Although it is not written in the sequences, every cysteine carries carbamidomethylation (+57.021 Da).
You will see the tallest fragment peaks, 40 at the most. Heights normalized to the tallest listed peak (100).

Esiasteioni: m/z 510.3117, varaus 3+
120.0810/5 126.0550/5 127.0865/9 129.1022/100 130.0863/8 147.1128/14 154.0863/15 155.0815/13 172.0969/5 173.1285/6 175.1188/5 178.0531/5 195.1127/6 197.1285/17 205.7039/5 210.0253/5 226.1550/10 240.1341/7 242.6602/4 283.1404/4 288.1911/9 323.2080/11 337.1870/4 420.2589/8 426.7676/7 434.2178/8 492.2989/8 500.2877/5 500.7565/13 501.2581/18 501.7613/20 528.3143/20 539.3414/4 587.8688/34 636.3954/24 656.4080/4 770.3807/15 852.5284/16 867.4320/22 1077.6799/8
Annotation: 147.1128 is y1+; 528.3143 is y5+; 656.4080 is y6+; 852.5284 is y8+; 426.7676 is y8++; 1077.6799 is y10+; 539.3414 is y10++; 587.8688 is y11++; 636.3954 is y12++; 129.1022 is y1-H2O+; 130.0863 is y1-NH3+; 240.1341 is b2-H2O+; 337.1870 is b3-H2O+; 283.1404 is internal PGQ; 323.2080 is internal KPP; 420.2589 is internal KPPP
Assignment: (+42.01)-SKPPPKPVKPGQVK - 99%
Modifications: acetylation on the N-terminus
Molecular formula: C71H121N19O18
Explained intensity: 54%
Bonds covered: 7 of 13
Organism: Homo sapiens
Residues whose order the peaks leave open: S1-K2, P5-K6, P7-V8, P10-V13

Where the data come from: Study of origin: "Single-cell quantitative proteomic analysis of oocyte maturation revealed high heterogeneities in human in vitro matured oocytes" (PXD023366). Sample source (organism): Homo sapiens. Conditions of this sample: material: oocyte (single cell); time: metaphase II; treatment: in vitro maturation. Digestion: trypsin. MS2 spectra: HCD, acquired on Q Exactive HF.